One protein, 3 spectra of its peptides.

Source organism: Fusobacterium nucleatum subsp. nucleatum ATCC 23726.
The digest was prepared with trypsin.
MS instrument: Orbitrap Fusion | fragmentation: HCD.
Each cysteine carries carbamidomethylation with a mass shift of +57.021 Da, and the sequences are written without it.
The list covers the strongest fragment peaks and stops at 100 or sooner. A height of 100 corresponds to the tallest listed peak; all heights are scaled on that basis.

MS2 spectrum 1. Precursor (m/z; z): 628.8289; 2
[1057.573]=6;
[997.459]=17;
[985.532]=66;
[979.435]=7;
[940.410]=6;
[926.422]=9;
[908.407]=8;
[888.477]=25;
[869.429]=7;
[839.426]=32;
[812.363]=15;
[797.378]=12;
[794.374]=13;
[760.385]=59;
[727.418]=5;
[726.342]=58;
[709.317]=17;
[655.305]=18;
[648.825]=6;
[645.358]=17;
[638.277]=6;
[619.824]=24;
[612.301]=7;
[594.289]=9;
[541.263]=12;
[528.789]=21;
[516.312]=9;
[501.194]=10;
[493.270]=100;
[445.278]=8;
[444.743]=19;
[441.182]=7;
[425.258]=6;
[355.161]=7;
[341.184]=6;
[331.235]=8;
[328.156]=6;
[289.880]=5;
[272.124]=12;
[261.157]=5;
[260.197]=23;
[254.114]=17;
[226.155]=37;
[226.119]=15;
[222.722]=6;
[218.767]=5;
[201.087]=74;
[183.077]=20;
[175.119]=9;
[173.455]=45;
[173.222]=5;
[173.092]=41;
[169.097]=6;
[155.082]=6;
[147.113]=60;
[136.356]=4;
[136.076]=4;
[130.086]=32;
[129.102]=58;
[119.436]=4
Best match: EAAPKDEANAIK
Match confidence: confident
Interpreted peaks: y1-H2O (129.102), y1-NH3 (130.086), y1 (147.113), int AP (169.097), a2 (173.092), b2-H2O (183.077), b2 (201.087), int PK (226.155), b3-H2O (254.114), y2 (260.197), b3 (272.124), y3 (331.235), int PKD (341.184), y8 2+ (444.743), y4 (445.278), y9 2+ (493.270), y5 (516.312), y10 2+ (528.789), int PKDEA (541.263), b6-H2O (594.289), b6 (612.301), precursor-H2O 2+ (619.824), y6 (645.358), int PKDEAN (655.305), y7 (760.385), b8-H2O (794.374), y8 (888.477), b9-H2O (908.407), b9 (926.422), y9 (985.532), b10 (997.459)

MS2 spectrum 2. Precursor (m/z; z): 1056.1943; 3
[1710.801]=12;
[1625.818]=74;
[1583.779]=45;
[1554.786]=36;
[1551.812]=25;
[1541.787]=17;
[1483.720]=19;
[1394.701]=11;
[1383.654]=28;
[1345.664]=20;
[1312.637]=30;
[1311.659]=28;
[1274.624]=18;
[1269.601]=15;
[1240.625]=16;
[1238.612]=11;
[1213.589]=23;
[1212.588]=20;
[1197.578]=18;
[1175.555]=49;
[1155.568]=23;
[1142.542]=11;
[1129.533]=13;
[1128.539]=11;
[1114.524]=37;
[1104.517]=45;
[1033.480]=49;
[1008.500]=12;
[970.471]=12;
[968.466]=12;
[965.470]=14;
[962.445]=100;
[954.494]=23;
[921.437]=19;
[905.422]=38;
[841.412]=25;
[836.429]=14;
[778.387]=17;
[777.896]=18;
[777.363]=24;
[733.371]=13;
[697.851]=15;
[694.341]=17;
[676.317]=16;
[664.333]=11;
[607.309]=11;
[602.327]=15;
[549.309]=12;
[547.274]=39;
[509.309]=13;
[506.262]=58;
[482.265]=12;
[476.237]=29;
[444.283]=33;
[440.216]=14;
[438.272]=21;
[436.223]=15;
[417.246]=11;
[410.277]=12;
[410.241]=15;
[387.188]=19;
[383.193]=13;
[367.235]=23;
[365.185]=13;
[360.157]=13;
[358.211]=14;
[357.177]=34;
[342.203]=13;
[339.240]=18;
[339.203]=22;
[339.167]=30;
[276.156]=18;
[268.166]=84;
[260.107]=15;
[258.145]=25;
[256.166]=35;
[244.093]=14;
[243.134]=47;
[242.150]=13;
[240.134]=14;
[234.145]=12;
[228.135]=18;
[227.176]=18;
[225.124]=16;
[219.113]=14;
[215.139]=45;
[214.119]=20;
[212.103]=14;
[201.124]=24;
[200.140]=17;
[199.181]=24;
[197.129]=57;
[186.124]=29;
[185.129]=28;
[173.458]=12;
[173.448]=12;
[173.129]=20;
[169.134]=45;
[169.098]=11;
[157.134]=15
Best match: ELVSALEEHFGVTAAAPVAVAAAGGATEAAEEK
Match confidence: probable
Interpreted peaks: int AAA (214.119), a2 (215.139), b2-H2O (225.124), int AAP (240.134), int AVA (242.150), b2 (243.134), y2-H2O (258.145), int APV (268.166), y2 (276.156), int AAPV (339.203), b3 (342.203), int PVAV (367.235), y3-H2O (387.188), int PVAVA (438.272), y4 (476.237), b5-H2O (482.265), int PVAVAA (509.309), y5 (547.274), y15-H2O 2+ (664.333), y6 (676.317), b13-H2O 2+ (697.851), b14-H2O 2+ (733.371), y7 (777.363), b15 2+ (777.896), y9 (905.422), y10 (962.445), b9 (1008.500), y11 (1033.480), y12 (1104.517), b10 (1155.568), y13 (1175.555), b11 (1212.588), b11 M+1 (1213.589), y14 (1274.624), b12 (1311.659), y15 (1345.664), b13-H2O (1394.701), y17 (1541.787), b15 (1554.786), b16 (1625.818)

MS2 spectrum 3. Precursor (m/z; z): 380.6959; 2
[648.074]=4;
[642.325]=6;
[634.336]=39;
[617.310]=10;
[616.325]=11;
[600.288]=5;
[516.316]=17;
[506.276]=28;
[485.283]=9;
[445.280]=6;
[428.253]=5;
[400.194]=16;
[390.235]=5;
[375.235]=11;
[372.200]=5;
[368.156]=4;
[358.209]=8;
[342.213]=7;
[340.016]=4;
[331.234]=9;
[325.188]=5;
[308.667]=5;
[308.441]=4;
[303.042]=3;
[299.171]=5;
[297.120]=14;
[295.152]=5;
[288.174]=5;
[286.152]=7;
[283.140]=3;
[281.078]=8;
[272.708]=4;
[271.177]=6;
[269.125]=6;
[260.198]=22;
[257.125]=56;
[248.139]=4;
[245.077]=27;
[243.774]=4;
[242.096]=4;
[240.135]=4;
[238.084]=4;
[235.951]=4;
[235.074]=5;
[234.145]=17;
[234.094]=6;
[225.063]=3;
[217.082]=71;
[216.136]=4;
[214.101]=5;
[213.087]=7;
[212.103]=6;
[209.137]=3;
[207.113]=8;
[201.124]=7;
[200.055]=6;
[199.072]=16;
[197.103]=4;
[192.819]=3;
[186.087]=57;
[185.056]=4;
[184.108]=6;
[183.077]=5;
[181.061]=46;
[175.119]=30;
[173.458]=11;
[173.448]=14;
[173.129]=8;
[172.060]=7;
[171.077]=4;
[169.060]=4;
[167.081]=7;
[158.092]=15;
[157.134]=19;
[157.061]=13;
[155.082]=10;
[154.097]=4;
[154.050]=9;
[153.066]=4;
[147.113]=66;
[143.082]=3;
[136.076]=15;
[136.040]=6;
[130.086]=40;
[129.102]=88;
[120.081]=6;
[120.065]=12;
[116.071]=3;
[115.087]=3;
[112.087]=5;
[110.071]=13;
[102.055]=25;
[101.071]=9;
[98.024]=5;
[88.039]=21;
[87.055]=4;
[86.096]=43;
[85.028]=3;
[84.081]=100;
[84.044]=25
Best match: DEANAIK
Match confidence: probable
Interpreted peaks: E-H2O immonium (84.044), K-NH3 immonium (84.081), L/I immonium (86.096), N immonium (87.055), a1 (88.039), E immonium (102.055), y1-H2O (129.102), y1-NH3 (130.086), y1 (147.113), a2 (217.082), b2 (245.077), int ANA (257.125), y2 (260.198), int NAI (299.171), y3 (331.234), y4-NH3 (428.253), y4 (445.280), y5 (516.316)

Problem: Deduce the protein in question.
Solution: Large ribosomal subunit protein bL12 (rplL, Q8RHI5).

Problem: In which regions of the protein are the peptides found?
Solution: ELVSALEEHFGVTAAAPVAVAAAGGATEAAEEK (22-54), EAAPKDEANAIK (98-109), DEANAIK (103-109).

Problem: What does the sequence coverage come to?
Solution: The peptides include 45 of the 122 residues of the protein (37%).